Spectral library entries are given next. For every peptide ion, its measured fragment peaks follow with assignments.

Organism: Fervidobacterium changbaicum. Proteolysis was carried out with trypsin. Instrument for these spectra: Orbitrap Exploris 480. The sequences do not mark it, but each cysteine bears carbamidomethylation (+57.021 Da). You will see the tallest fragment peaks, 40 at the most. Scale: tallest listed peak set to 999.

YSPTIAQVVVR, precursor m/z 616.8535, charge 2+
'129.066': 27
'130.050': 45
'133.061': 55
'136.075': 999 <imm Y>
'147.076': 22
'171.112': 22
'175.119': 165 <y1>
'181.097': 17
'198.087': 28
'199.108': 25
'216.098': 27
'223.108': 24 <a2>
'226.552': 96
'244.092': 143
'255.145': 80
'261.118': 20
'263.034': 40
'272.171': 675
'287.069': 106
'313.115': 51
'385.257': 134
'404.123': 65
'407.154': 25
'416.112': 55
'444.106': 44
'476.218': 17
'491.807': 28 <y9^2>
'545.286': 374
'558.149': 26
'600.379': 19 <y5>
'656.320': 46
'671.420': 70 <y6>
'673.343': 138
'742.361': 17
'771.343': 64
'784.502': 43 <y7>
'788.370': 504
'885.551': 38 <y8>
'951.437': 39
'982.602': 49 <y9>
Est. probability: 99%

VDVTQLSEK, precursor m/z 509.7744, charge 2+
'120.081': 215
'129.102': 999 <y1-H2O>
'130.086': 90 <y1-NH3>
'136.076': 309
'143.118': 107
'147.112': 175 <y1>
'169.097': 255
'175.119': 225
'186.124': 89
'187.107': 361 <a2>
'197.128': 141
'201.123': 192
'203.121': 170
'207.113': 115
'214.155': 111
'215.102': 464 <b2>
'226.536': 242
'226.568': 249
'229.154': 92
'230.114': 151
'231.096': 198
'242.150': 129
'258.145': 74 <y2-H2O>
'272.171': 496
'276.101': 259
'363.187': 237 <y3>
'476.272': 210 <y4>
'531.269': 73
'586.307': 78
'587.299': 106 <y5-NH3>
'604.330': 157 <y5>
'620.319': 74
'705.376': 526 <y6>
'788.425': 112
'791.387': 170
'804.449': 388 <y7>
'832.396': 179
'901.457': 97 <y8-H2O>
'919.472': 559 <y8>
'920.457': 314
Est. probability: 99%